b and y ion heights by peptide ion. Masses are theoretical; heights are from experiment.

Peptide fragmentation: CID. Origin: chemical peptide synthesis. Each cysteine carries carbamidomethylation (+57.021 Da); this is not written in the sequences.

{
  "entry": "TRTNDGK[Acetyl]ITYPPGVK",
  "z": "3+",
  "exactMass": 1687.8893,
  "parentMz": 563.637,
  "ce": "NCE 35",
  "peaks": [[200.6314, 10, "y4++"], [237.1270, 50, "b4++"], [258.1561, 20, "b2"], [330.6894, 40, "y6++"], [381.2133, 330, "y7++"], [400.2554, 90, "y4"], [408.2039, 430, "b7++"], [437.7553, 519, "y8++"], [464.7460, 719, "b8++"], [473.2467, 20, "b4"], [497.3082, 809, "y5"], [515.2698, 589, "b9++"], [522.8080, 50, "y9++"], [551.3188, 50, "y10++"], [588.2736, 599, "b5"], [596.8015, 689, "b10++"], [645.2951, 50, "b6"], [660.3715, 430, "y6"], [716.3776, 10, "y13++"], [761.4192, 999, "y7"], [771.8992, 100, "b14++"], [794.4281, 10, "y14++"], [815.4006, 390, "b7"], [874.5033, 340, "y8"], [928.4847, 160, "b8"], [1029.5323, 10, "b9"]]
}

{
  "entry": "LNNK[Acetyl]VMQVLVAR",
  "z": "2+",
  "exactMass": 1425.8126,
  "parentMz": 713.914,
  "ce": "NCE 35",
  "peaks": [[228.1343, 40, "b2"], [246.1561, 230, "y2"], [342.1772, 40, "b3"], [345.2245, 330, "y3"], [408.7416, 20, "y7++"], [458.3085, 400, "y4"], [512.2827, 240, "b4"], [543.3286, 30, "y9++"], [557.3770, 210, "y5"], [591.3392, 20, "b10++"], [600.3501, 390, "y10++"], [611.3511, 250, "b5"], [626.8577, 10, "b11++"], [657.3715, 90, "y11++"], [685.4355, 400, "y6"], [742.3916, 70, "b6"], [816.4760, 999, "y7"], [870.4502, 70, "b7"], [915.5444, 739, "y8"], [969.5186, 170, "b8"], [1082.6027, 210, "b9"], [1085.6499, 150, "y9"], [1181.6711, 270, "b10"], [1199.6929, 110, "y10"], [1252.7083, 90, "b11"]]
}

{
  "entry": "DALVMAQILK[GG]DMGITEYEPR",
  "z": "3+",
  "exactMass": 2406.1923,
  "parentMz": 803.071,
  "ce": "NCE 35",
  "peaks": [[272.1717, 220, "y2"], [300.1554, 120, "b3"], [347.1638, 10, "y5++"], [397.6876, 60, "y6++"], [399.2238, 120, "b4"], [401.2143, 180, "y3"], [454.2296, 40, "y7++"], [482.7404, 40, "y8++"], [530.2643, 90, "b5"], [548.2606, 70, "y9++"], [564.2776, 420, "y4"], [599.3367, 110, "b10++"], [601.3014, 210, "b6"], [605.7740, 110, "y10++"], [656.8501, 130, "b11++"], [693.3203, 380, "y5"], [722.3704, 300, "b12++"], [726.8430, 539, "y11++"], [729.3600, 220, "b7"], [750.8811, 300, "b13++"], [783.3851, 340, "y12++"], [794.3679, 969, "y6"], [807.4231, 60, "b14++"], [839.9271, 160, "y13++"], [842.4440, 210, "b8"], [857.9470, 100, "b15++"], [903.9564, 120, "y14++"], [907.4520, 160, "y7"], [922.4683, 140, "b16++"], [939.4749, 270, "y15++"], [955.5281, 400, "b9"], [964.4734, 310, "y8"], [1003.9999, 330, "b17++"], [1004.9952, 999, "y16++"], [1054.5294, 599, "y17++"], [1068.5212, 290, "b18++"], [1095.5139, 70, "y9"], [1111.0714, 90, "y18++"], [1117.0476, 30, "b19++"], [1146.5900, 40, "y19++"], [1197.6660, 130, "b10"], [1210.5409, 80, "y10"], [1312.6930, 60, "b11"], [1443.7334, 30, "b12"], [1500.7549, 40, "b13"]]
}

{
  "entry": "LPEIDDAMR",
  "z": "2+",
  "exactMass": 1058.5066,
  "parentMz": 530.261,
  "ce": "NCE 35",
  "peaks": [[175.1190, 60, "y1"], [211.1441, 50, "b2"], [246.6154, 10, "y4++"], [304.1288, 10, "y5++"], [306.1594, 20, "y2"], [340.1867, 80, "b3"], [377.1966, 60, "y3"], [425.1922, 40, "y7++"], [453.2708, 40, "b4"], [473.7186, 999, "y8++"], [492.2235, 60, "y4"], [568.2977, 20, "b5"], [607.2504, 140, "y5"], [683.3246, 30, "b6"], [720.3345, 160, "y6"], [849.3771, 210, "y7"], [885.4022, 20, "b8"], [946.4299, 40, "y8"]]
}

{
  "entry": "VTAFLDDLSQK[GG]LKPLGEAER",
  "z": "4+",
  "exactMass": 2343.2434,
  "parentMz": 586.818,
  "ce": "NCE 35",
  "peaks": [[201.1234, 30, "b2"], [386.2034, 40, "y7++"], [419.2289, 10, "b4"], [450.2509, 20, "y8++"], [461.5965, 10, "y11+++"], [490.6072, 20, "y12+++"], [506.7929, 20, "y9++"], [528.3019, 30, "y13+++"], [561.2627, 30, "y5"], [566.6442, 40, "y14+++"], [604.9865, 40, "y15+++"], [627.8619, 20, "y10++"], [642.6812, 150, "y16+++"], [657.3580, 10, "b17+++"], [691.8912, 260, "y11++"], [715.3831, 999, "y18+++"], [735.4072, 20, "y12++"], [749.0656, 210, "y19+++"], [762.3668, 10, "b7"], [771.3995, 80, "y7"], [849.4626, 10, "y14++"], [906.9761, 20, "y15++"], [963.5182, 20, "y16++"]]
}

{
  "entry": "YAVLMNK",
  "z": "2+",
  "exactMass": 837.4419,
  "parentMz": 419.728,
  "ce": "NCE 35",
  "peaks": [[147.1128, 80, "y1"], [235.1077, 559, "b2"], [253.1438, 30, "y4++"], [261.1557, 40, "y2"], [302.6780, 30, "y5++"], [334.1761, 180, "b3"], [338.1965, 20, "y6++"], [392.1962, 230, "y3"], [447.2602, 60, "b4"], [505.2803, 380, "y4"], [578.3007, 40, "b5"], [604.3487, 999, "y5"], [675.3858, 120, "y6"], [692.3436, 170, "b6"]]
}

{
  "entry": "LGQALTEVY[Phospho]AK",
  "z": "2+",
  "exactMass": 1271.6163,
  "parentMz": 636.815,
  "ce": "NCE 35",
  "peaks": [[218.1499, 30, "y2"], [299.1714, 120, "b3"], [370.2085, 150, "b4"], [452.2148, 10, "y7++"], [461.1796, 310, "y3"], [483.2926, 270, "b5"], [551.7626, 150, "y9++"], [560.2480, 220, "y4"], [580.2734, 80, "y10++"], [584.3402, 100, "b6"], [689.2906, 170, "y5"], [713.3828, 50, "b7"], [790.3383, 999, "y6"], [812.4512, 110, "b8"], [903.4223, 450, "y7"], [974.4594, 370, "y8"], [1055.4810, 70, "b9"], [1126.5181, 50, "b10"], [1159.5394, 30, "y10"]]
}

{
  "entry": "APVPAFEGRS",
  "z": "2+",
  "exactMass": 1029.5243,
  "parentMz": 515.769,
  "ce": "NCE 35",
  "peaks": [[169.0972, 90, "b2"], [268.1656, 210, "b3"], [319.1725, 30, "y3"], [365.2183, 10, "b4"], [382.1903, 260, "y7++"], [431.7245, 250, "y8++"], [436.2554, 20, "b5"], [448.2150, 30, "y4"], [463.2481, 30, "b9++"], [480.2509, 50, "y9++"], [595.2834, 50, "y5"], [666.3206, 40, "y6"], [712.3665, 10, "b7"], [763.3734, 999, "y7"], [862.4418, 60, "y8"]]
}

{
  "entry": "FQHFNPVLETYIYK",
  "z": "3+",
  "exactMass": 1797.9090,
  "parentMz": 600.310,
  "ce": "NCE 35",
  "peaks": [[310.1761, 40, "y2"], [337.6559, 20, "b5++"], [386.1823, 350, "b6++"], [408.7105, 10, "y6++"], [413.1932, 80, "b3"], [423.2602, 30, "y3"], [435.7165, 699, "b7++"], [465.2526, 190, "y7++"], [492.2585, 280, "b8++"], [514.7868, 20, "y8++"], [556.7798, 200, "b9++"], [560.2616, 20, "b4"], [563.3132, 110, "y9++"], [586.3235, 80, "y4"], [607.3036, 30, "b10++"], [674.3045, 100, "b5"], [687.3712, 140, "y5"], [688.8353, 70, "b11++"], [693.8688, 20, "y11++"], [745.3774, 30, "b12++"], [762.3983, 20, "y12++"], [771.3573, 20, "b6"], [816.4138, 340, "y6"], [826.4276, 40, "y13++"], [870.4257, 130, "b7"], [929.4979, 999, "y7"]]
}

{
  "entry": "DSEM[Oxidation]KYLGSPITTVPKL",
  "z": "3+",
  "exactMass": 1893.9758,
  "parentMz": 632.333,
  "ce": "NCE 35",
  "peaks": [[203.0663, 20, "b2"], [228.6627, 30, "y4++"], [260.1969, 50, "y2"], [279.1865, 20, "y5++"], [329.7103, 20, "y6++"], [357.2496, 759, "y3"], [385.6549, 30, "b6++"], [386.2524, 10, "y7++"], [434.7787, 909, "y8++"], [442.1969, 90, "b7++"], [456.3181, 180, "y4"], [470.7077, 90, "b8++"], [478.2948, 110, "y9++"], [479.1442, 80, "b4"], [506.8055, 60, "y10++"], [514.2237, 320, "b9++"], [557.3657, 360, "y5"], [562.7501, 410, "b10++"], [563.3475, 100, "y11++"], [607.2392, 80, "b5"], [619.2921, 130, "b11++"], [644.8792, 20, "y12++"], [658.4134, 390, "y6"], [669.8159, 80, "b12++"], [708.9267, 40, "y13++"], [720.3398, 100, "b13++"], [770.3026, 999, "b6"], [771.4974, 370, "y7"], [782.4444, 80, "y14++"], [818.4004, 80, "b15++"], [846.9657, 60, "y15++"], [868.5502, 390, "y8"], [882.4478, 110, "b16++"], [883.3866, 220, "b7"], [890.4817, 20, "y16++"], [940.4081, 130, "b8"], [955.5823, 30, "y9"], [1012.6037, 110, "y10"], [1027.4401, 360, "b9"]]
}

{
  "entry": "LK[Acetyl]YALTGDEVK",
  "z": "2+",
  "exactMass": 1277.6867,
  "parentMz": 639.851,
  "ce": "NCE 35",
  "peaks": [[246.1812, 20, "y2"], [284.1969, 390, "b2"], [375.2238, 20, "y3"], [447.2602, 190, "b3"], [490.2508, 30, "y4"], [518.2973, 100, "b4"], [547.2722, 200, "y5"], [583.3086, 120, "y10++"], [631.3813, 100, "b5"], [648.3199, 230, "y6"], [732.4291, 70, "b6"], [761.4039, 200, "y7"], [832.4411, 370, "y8"], [904.4775, 20, "b8"], [995.5044, 999, "y9"], [1033.5200, 30, "b9"], [1132.5885, 40, "b10"]]
}